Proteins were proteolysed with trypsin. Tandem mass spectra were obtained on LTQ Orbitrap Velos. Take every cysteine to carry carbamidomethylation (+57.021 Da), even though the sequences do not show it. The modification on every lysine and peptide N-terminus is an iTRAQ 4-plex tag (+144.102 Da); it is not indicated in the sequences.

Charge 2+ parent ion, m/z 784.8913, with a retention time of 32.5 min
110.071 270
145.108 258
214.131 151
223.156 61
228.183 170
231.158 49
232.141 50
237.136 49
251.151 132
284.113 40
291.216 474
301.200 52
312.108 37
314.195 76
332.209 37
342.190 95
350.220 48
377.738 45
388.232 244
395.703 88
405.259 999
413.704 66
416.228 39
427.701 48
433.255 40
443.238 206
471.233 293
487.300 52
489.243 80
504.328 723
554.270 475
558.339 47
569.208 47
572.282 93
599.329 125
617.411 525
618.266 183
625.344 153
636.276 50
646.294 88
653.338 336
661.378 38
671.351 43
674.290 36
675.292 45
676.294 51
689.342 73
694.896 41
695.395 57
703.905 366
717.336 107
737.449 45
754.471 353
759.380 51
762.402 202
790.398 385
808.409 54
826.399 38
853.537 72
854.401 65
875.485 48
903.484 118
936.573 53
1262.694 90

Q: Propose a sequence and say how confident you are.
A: S[Phospho]QEM[Oxidation]VHLVNK (very strong)

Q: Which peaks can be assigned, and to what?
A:
- y2, 405.259
- y3, 504.328
- y4, 617.411
- y1, 291.216
- y5, 754.471
- b3-H3PO4, 471.233
- H immonium, 110.071
- cleaved tag, 145.108
- y2-NH3, 388.232
- b4-H3PO4, 618.266
- internal HL, 251.151
- b5-H3PO4, 717.336
- b2-H3PO4, 342.190
- y6, 853.537
- b6-H3PO4, 854.401
- internal HL-CO, 223.156
- y7-CH4SO, 936.573
- y3-NH3, 487.300
- internal VH, 237.136
- b6-H3PO4²⁺, 427.701
- internal VHL, 350.220
- b3, 569.208
- y5²⁺, 377.738
- y5-NH3, 737.449
- a1, 284.113
- b1, 312.108

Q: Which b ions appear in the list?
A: b1 and b3.

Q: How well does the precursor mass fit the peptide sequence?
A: From the calculated m/z, 784.8909, an error of +0.5 ppm follows.

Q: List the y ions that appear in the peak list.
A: y1, y2, y3, y4, y5 and y6.